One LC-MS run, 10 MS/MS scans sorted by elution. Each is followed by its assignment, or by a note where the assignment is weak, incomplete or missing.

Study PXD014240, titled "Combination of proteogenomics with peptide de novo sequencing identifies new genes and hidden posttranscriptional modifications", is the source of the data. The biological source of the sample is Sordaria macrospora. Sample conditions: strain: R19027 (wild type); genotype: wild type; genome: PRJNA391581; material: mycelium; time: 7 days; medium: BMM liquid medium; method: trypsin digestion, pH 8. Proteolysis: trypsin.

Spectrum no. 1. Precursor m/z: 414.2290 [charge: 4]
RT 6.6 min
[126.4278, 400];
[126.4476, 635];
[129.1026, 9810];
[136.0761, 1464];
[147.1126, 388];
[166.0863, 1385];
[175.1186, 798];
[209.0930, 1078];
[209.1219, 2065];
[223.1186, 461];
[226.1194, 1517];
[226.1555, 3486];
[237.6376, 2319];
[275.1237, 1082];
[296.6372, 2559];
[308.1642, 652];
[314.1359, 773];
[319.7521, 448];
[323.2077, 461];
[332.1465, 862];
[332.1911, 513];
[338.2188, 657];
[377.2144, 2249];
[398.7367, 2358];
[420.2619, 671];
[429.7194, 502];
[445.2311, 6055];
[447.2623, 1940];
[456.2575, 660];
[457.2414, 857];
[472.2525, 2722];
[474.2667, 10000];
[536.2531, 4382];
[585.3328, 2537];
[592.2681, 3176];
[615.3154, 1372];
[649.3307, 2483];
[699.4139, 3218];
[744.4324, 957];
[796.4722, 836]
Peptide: DKPKYEPPPKPTTR
Estimated confidence: probable
Also possible: none close
Annotated peaks: 136.0761 = imm Y, 175.1186 = y1, 226.1194 = b2-H2O, 226.1555 = int KP, 237.6376 = y4++, 308.1642 = b5-NH3++, 323.2077 = int PPK, 377.2144 = y3, 398.7367 = y7++, 420.2619 = int PPPK, 429.7194 = b7++, 447.2623 = y8++, 456.2575 = y4-H2O, 457.2414 = y4-NH3, 474.2667 = y4, 585.3328 = y5-NH3, 615.3154 = b5-NH3, 699.4139 = y6, 796.4722 = y7
Further peaks fit a co-eluting peptide: HHGIM[Oxidation]IGM[Oxidation]GQK, charge 3, m/z 414.20; its peaks: 147.1126 = y1, 275.1237 = b2, 332.1465 = b3, 332.1911 = y3, 445.2311 = b4, 536.2531 = y5, 592.2681 = b5, 649.3307 = y6

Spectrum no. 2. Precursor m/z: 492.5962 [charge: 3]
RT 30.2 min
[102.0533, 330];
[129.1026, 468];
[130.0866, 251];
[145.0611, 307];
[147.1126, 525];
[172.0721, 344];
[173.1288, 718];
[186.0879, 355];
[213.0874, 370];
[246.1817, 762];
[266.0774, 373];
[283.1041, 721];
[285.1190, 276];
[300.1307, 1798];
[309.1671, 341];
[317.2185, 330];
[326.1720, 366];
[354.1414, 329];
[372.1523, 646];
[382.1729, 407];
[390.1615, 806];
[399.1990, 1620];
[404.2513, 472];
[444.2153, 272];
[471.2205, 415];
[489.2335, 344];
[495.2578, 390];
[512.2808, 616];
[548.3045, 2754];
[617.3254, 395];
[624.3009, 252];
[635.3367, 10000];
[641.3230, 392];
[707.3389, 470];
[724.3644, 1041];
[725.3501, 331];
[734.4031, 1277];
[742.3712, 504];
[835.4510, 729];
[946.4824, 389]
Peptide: NGQVLETVSGSSAVK
Estimated confidence: secure
Also possible: none close
Annotated peaks: 129.1026 = y1-H2O, 130.0866 = y1-NH3, 145.0611 = int SG, 147.1126 = y1, 172.0721 = b2, 186.0879 = int GQ, 246.1817 = y2, 283.1041 = b3-NH3, 300.1307 = b3, 309.1671 = y7-H2O++, 317.2185 = y3, 382.1729 = b4-NH3, 399.1990 = b4, 404.2513 = y4, 495.2578 = b5-NH3, 512.2808 = b5, 548.3045 = y6, 617.3254 = y7-H2O, 624.3009 = b6-NH3, 635.3367 = y7, 641.3230 = b6, 724.3644 = b7-H2O, 725.3501 = b7-NH3, 734.4031 = y8, 742.3712 = b7, 835.4510 = y9, 946.4824 = y10-H2O

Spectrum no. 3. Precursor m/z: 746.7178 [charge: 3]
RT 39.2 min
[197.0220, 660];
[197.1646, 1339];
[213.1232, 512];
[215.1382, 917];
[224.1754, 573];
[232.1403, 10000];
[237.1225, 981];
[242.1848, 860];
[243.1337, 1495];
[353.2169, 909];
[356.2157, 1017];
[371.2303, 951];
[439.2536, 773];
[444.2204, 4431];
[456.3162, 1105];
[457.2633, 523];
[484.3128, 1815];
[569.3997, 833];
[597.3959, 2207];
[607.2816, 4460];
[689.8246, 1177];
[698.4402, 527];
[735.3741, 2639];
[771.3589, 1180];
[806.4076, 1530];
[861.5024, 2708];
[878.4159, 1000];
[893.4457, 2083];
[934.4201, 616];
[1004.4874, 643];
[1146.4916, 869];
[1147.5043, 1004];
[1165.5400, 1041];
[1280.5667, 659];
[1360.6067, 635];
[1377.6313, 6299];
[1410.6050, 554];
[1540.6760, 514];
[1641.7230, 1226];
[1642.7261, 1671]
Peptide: KLEIITYPDGSQSAKYPDGR
Estimated confidence: secure
Also possible: none close
Annotated peaks: 215.1382 = int IT, 224.1754 = b2-H2O, 232.1403 = y2, 242.1848 = b2, 243.1337 = int LE, 353.2169 = b3-H2O, 356.2157 = int LEI, 371.2303 = b3, 444.2204 = y4, 456.3162 = a4, 457.2633 = int EIIT, 484.3128 = b4, 569.3997 = a5, 597.3959 = b5, 607.2816 = y5, 698.4402 = b6, 735.3741 = y6, 806.4076 = y7, 861.5024 = b7, 893.4457 = y8, 1004.4874 = y9-NH3, 1165.5400 = y11, 1280.5667 = y12, 1360.6067 = y13-NH3, 1377.6313 = y13, 1540.6760 = y14, 1641.7230 = y15, 1642.7261 = y15 isotope

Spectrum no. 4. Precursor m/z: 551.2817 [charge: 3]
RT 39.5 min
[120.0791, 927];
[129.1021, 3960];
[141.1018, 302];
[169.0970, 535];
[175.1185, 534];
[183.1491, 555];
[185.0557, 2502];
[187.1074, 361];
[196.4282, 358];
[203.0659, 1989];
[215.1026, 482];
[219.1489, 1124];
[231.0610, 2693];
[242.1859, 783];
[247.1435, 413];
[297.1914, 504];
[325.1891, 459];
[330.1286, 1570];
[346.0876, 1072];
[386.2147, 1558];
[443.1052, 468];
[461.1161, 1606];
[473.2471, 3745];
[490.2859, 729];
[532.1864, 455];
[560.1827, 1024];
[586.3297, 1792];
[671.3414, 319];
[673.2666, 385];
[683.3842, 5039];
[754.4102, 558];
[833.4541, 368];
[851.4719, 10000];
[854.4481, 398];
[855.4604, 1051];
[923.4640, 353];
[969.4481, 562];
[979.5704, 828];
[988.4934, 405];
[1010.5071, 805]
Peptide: DDDDVIKPAPLSPNR
Estimated confidence: secure
Also possible: none close
Annotated peaks: 141.1018 = int PA-CO, 169.0970 = int PA, 175.1185 = y1, 187.1074 = int DV-CO, 203.0659 = a2, 215.1026 = int DV, 231.0610 = b2, 242.1859 = int IK, 297.1914 = int KPA, 330.1286 = int DDV, 346.0876 = b3, 386.2147 = y3, 443.1052 = b4-H2O, 461.1161 = b4, 473.2471 = y4, 490.2859 = y9++, 532.1864 = a5, 560.1827 = b5, 586.3297 = y5, 673.2666 = b6, 683.3842 = y6, 833.4541 = y8-H2O, 851.4719 = y8, 969.4481 = b9, 979.5704 = y9

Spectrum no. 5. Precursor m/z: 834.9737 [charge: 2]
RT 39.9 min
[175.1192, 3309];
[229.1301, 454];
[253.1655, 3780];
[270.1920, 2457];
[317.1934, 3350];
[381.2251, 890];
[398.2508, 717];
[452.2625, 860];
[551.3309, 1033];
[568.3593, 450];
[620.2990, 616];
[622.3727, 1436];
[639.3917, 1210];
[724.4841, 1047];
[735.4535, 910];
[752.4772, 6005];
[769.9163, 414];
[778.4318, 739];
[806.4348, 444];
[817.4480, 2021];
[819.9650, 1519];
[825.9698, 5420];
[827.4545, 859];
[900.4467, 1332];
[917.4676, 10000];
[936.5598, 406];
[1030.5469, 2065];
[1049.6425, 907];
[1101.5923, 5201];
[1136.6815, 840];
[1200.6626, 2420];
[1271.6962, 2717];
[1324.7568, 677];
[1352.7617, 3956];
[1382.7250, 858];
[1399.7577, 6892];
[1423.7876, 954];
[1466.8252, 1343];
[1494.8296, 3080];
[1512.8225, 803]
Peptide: LRQAVAIPSISSEAAR
Estimated confidence: secure
Also possible: none close
Annotated peaks: 175.1192 = y1, 229.1301 = y2-NH3, 253.1655 = b2-NH3, 270.1920 = b2, 317.1934 = y3, 381.2251 = b3-NH3, 398.2508 = b3, 452.2625 = b4-NH3, 551.3309 = b5-NH3, 568.3593 = b5, 620.2990 = y6, 622.3727 = b6-NH3, 639.3917 = b6, 724.4841 = a7, 735.4535 = b7-NH3, 752.4772 = b7, 769.9163 = y15-NH3++, 778.4318 = y15++, 825.9698 = precursor-H2O++, 900.4467 = y9-NH3, 917.4676 = y9, 936.5598 = b9, 1030.5469 = y10, 1049.6425 = b10, 1101.5923 = y11, 1136.6815 = b11, 1200.6626 = y12, 1271.6962 = y13, 1324.7568 = a13, 1352.7617 = b13, 1382.7250 = y14-NH3, 1399.7577 = y14, 1423.7876 = b14, 1466.8252 = a15, 1494.8296 = b15

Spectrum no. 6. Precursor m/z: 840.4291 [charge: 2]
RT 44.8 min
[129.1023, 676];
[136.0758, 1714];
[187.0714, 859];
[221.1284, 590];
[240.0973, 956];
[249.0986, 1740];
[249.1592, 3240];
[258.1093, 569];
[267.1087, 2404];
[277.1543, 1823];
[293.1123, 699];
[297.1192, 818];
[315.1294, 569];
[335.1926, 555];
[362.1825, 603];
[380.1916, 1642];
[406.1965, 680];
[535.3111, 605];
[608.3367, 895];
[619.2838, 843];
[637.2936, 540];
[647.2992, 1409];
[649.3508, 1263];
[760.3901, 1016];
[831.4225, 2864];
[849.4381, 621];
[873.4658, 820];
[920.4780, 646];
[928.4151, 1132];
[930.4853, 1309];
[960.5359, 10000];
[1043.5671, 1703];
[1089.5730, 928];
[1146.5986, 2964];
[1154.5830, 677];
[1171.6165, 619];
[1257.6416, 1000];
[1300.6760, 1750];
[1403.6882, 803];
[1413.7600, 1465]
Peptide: EHIEQLVALGADEQK
Estimated confidence: probable
Also possible: none close
Annotated peaks: 129.1023 = y1-H2O, 249.0986 = b2-H2O, 267.1087 = b2, 362.1825 = b3-H2O, 380.1916 = b3, 619.2838 = b5-H2O, 637.2936 = b5, 647.2992 = y6, 760.3901 = y7, 831.4225 = y8, 849.4381 = b7, 920.4780 = b8, 930.4853 = y9, 1043.5671 = y10, 1171.6165 = y11, 1300.6760 = y12, 1413.7600 = y13
Further peaks fit a co-eluting peptide: LYEQGEPTINSLTSK, charge 2, m/z 840.43; its peaks: 277.1543 = b2, 335.1926 = y3, 406.1965 = b3, 535.3111 = y5, 649.3508 = y6, 960.5359 = y9, 1089.5730 = y10, 1146.5986 = y11

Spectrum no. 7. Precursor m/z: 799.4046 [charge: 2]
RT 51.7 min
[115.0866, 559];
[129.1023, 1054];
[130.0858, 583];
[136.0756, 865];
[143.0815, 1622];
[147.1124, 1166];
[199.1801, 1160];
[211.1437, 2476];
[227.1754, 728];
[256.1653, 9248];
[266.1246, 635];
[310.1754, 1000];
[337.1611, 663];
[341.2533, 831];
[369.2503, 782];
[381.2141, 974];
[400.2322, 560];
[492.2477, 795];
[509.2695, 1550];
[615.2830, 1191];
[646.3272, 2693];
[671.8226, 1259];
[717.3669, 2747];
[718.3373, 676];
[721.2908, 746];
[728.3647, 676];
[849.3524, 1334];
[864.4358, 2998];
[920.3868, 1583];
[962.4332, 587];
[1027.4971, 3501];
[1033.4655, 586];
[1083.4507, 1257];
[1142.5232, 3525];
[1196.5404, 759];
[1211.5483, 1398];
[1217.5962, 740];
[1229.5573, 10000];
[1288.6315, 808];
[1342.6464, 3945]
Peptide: AALLSDYFAHQAYK
Estimated confidence: secure
Also possible: none close
Annotated peaks: 115.0866 = a2, 129.1023 = y1-H2O, 130.0858 = y1-NH3, 136.0756 = imm Y, 143.0815 = b2, 147.1124 = y1, 199.1801 = int LL-CO, 227.1754 = int LL, 256.1653 = b3, 266.1246 = int HQ, 310.1754 = y2, 337.1611 = int AHQ, 341.2533 = a4, 369.2503 = b4, 381.2141 = y3, 492.2477 = y4-NH3, 509.2695 = y4, 615.2830 = y10++, 646.3272 = y5, 671.8226 = y11++, 717.3669 = y6, 728.3647 = y12++, 864.4358 = y7, 1027.4971 = y8, 1142.5232 = y9, 1211.5483 = y10-H2O, 1217.5962 = b11, 1229.5573 = y10, 1288.6315 = b12, 1342.6464 = y11

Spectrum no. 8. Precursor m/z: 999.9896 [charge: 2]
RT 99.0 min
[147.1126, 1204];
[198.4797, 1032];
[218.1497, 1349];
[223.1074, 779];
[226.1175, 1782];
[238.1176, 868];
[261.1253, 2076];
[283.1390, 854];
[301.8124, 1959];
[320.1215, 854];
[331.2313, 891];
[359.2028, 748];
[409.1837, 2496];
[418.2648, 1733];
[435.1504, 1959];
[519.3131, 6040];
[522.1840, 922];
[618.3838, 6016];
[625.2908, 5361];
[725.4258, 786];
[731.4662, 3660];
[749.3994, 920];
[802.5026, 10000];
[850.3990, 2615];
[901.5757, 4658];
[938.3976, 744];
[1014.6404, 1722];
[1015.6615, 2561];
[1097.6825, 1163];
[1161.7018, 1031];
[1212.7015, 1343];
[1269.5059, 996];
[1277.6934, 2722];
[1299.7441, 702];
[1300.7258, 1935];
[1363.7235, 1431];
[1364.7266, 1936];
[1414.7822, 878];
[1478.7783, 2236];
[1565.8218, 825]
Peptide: FGDDSNSDM[Oxidation]LVAIVTSLAK
Estimated confidence: secure
Also possible: none close
Annotated peaks: 147.1126 = y1, 218.1497 = y2, 261.1253 = int M[Oxidation]L, 320.1215 = b3, 331.2313 = y3, 418.2648 = y4, 435.1504 = b4, 519.3131 = y5, 522.1840 = b5, 618.3838 = y6, 731.4662 = y7, 802.5026 = y8, 901.5757 = y9, 1014.6404 = y10, 1161.7018 = y11, 1299.7441 = y13-CH4SO

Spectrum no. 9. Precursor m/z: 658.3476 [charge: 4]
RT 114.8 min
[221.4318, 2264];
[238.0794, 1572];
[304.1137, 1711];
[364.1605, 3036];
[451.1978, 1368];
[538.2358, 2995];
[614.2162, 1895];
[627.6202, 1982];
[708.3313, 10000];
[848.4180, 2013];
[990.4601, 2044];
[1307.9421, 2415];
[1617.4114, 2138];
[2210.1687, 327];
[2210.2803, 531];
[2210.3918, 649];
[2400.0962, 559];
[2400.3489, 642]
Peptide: ELSEKDGAVGQLVALIADLGLSSC[Carbamidomethyl]GK
Estimated confidence: uncertain
Also possible: none close
Annotated peaks: 364.1605 = y3, 451.1978 = y4, 538.2358 = y5, 708.3313 = y7, 990.4601 = y10-NH3

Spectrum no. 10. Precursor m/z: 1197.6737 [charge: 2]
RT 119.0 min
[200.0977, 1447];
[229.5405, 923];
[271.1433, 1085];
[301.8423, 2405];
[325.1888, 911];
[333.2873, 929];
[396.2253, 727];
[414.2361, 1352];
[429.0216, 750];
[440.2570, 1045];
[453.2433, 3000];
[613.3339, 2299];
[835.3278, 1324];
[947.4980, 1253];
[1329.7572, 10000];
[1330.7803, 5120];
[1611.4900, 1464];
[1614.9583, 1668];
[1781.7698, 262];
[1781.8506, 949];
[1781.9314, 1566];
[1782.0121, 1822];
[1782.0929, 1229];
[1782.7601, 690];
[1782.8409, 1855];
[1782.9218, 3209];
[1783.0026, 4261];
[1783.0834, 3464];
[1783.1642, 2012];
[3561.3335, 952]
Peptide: AASLAQAPAGNLPAFQTIIDLIAK
Estimated confidence: uncertain
Also possible: none close
Annotated peaks: 325.1888 = b4-H2O, 396.2253 = b5-H2O, 414.2361 = b5, 453.2433 = int PAGNL, 613.3339 = b7, 1329.7572 = y12, 1782.0121 = y17